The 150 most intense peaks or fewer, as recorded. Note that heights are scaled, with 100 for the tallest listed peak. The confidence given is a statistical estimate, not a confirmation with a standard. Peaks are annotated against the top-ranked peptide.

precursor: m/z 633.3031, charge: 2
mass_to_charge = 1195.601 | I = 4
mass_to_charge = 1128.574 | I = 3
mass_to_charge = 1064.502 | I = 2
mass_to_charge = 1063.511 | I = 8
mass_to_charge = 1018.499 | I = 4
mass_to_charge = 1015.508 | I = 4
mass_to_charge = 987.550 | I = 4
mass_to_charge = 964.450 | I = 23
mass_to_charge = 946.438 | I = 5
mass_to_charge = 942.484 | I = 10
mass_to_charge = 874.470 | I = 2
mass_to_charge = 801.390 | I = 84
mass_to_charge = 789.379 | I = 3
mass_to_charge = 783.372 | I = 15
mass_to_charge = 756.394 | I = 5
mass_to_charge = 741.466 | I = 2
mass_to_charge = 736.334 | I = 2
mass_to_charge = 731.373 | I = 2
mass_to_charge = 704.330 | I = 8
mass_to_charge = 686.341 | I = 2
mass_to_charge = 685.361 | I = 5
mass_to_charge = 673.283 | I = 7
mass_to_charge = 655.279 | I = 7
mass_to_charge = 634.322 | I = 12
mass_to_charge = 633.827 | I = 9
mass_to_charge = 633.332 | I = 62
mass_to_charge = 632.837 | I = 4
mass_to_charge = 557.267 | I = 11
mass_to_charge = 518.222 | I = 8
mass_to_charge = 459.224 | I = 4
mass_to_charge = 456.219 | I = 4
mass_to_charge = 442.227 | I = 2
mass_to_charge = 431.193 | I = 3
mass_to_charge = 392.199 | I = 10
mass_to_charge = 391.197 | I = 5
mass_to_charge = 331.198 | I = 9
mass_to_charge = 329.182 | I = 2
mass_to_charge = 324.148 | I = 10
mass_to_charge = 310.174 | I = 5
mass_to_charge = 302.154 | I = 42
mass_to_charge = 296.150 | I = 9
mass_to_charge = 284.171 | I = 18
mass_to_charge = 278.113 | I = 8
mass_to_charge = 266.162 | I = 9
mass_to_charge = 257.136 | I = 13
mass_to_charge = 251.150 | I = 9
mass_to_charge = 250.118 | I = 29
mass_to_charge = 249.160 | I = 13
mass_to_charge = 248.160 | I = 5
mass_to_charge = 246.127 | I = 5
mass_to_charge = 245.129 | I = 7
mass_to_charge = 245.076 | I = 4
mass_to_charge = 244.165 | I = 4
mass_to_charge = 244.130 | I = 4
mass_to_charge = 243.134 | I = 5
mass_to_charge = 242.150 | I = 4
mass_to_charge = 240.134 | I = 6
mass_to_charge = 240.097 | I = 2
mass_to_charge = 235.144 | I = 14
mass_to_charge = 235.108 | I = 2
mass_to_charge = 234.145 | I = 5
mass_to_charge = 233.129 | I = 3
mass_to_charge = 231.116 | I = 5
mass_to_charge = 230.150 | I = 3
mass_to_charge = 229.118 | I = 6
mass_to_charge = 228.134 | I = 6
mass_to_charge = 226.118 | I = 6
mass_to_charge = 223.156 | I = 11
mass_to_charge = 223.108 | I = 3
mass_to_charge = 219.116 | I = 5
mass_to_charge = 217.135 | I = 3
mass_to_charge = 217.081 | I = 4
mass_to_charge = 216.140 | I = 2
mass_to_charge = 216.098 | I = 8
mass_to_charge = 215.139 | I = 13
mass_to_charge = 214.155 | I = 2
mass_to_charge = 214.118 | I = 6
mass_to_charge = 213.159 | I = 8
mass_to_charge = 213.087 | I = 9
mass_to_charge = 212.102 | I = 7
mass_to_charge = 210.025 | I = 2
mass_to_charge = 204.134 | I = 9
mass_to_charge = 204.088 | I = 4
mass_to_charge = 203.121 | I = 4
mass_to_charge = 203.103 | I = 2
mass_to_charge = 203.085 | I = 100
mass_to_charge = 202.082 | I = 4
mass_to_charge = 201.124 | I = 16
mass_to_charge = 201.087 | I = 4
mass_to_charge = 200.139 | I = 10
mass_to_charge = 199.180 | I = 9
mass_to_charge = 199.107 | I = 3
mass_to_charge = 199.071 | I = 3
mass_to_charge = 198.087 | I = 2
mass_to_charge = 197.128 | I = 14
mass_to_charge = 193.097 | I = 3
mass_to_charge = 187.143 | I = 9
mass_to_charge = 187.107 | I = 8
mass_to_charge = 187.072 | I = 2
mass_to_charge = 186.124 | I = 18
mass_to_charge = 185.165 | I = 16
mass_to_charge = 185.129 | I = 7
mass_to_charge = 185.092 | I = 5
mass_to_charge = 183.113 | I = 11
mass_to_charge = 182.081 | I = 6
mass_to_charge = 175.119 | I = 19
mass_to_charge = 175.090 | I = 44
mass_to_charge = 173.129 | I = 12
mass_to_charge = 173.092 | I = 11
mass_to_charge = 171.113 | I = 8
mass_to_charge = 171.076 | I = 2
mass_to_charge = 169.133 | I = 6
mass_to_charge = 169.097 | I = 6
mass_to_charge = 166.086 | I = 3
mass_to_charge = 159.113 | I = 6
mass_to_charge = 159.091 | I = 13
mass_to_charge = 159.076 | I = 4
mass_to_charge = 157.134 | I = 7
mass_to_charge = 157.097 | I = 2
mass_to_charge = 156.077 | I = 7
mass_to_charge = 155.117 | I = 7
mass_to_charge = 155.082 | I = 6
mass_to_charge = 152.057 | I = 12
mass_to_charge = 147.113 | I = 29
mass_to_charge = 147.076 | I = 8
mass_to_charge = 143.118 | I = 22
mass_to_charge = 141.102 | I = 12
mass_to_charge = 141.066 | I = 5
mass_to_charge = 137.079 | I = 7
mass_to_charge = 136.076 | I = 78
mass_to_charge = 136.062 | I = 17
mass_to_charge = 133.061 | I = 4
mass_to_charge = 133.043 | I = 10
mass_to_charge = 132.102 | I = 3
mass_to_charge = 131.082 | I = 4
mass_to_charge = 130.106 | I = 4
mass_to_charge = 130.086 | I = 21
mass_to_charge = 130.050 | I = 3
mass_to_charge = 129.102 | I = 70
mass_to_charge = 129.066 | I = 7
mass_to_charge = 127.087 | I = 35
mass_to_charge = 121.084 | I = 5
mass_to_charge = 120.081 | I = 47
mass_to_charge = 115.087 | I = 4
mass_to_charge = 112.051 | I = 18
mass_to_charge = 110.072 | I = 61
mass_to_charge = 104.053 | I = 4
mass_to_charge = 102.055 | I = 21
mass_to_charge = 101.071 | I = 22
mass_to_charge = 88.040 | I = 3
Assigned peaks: b2 at 203.085, y7 at 801.390, imm. Y at 136.076, y1-H2O at 129.102, imm. H at 110.072, imm. F at 120.081, a2 at 175.090, b3 at 302.154, y1 at 147.113, y8 at 964.450, y1-NH3 at 130.086, y2 at 284.171, y7-H2O at 783.372, y5 at 557.267, y2-H2O at 266.162, y6 at 704.330, internal PFTGD at 518.222, y9 at 1063.511, internal PFTGDH at 655.279, internal PF at 245.129, imm. Y isotope at 137.079, internal MV at 231.116, y8-H2O at 946.438, imm. F isotope at 121.084, internal TG-H2O at 141.066, internal TG at 159.076, y4 at 456.219, internal MV-CO at 203.121, imm. M at 104.053, b2 isotope at 204.088, y1-H2O isotope at 130.106, internal TG-CO at 131.082, imm. D at 88.040, internal PF-CO at 217.135
Rank 1: AMVYPFTGDHK
Confidence in the match: 99%
Not ruled out: none
PTMs: none | Calculated monoisotopic mass: 1264.5910 Da | Error: +0.5 ppm | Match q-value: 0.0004 | Organism: Mus musculus | Observed mass: 1264.592 Da | Termini: one end was not made by the enzyme

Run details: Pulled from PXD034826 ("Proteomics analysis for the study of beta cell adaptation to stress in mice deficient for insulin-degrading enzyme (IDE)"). The material is from Mus musculus. Recorded for this sample: strain: NOD; material: pancreatic islets. Protease: trypsin. MS/MS acquired on timsTOF. Multiply charged fragments may be listed at their singly charged m/z, since the data were charge-deconvoluted.